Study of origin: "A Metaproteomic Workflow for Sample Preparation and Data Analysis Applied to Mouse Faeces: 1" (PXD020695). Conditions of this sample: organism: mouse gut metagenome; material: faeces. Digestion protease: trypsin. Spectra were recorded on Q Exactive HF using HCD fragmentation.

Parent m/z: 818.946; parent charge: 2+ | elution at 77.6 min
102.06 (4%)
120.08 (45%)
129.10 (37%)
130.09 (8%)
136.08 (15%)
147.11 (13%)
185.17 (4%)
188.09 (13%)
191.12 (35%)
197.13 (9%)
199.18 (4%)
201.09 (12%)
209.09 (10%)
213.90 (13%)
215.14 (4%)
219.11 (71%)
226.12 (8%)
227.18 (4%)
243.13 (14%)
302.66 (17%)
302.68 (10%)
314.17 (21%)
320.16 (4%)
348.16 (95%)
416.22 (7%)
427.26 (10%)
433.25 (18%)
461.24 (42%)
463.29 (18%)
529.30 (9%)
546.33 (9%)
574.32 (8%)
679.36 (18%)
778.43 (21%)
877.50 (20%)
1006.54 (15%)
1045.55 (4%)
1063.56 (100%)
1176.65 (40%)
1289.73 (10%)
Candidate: FAELLGEVVTDSTKK [near certain]
Mods: none; Chemical formula: C73H121N17O25; Share of listed intensity explained: 86%; Backbone bonds with an ion: 10 of 14; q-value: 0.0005; Observed mass: 1635.877 Da; Stretches of unproven order: F1-A2, T10-D11, S12-K14
Annotation: [(102.06, "immonium E"), (120.08, "immonium F"), (129.10, "y1-H2O"), (130.09, "y1-NH3"), (147.11, "y1"), (191.12, "a2"), (199.18, "internal-LL-CO"), (201.09, "internal-AE"), (215.14, "internal-EL-CO"), (219.11, "b2"), (227.18, "internal-LL"), (243.13, "internal-EL"), (314.17, "internal-AEL"), (320.16, "a3"), (348.16, "b3"), (427.26, "internal-AELL"), (433.25, "a4"), (461.24, "b4"), (463.29, "y4"), (546.33, "a5"), (574.32, "b5"), (679.36, "y6"), (778.43, "y7"), (877.50, "y8"), (1006.54, "y9"), (1045.55, "y10-H2O"), (1063.56, "y10"), (1176.65, "y11"), (1289.73, "y12")]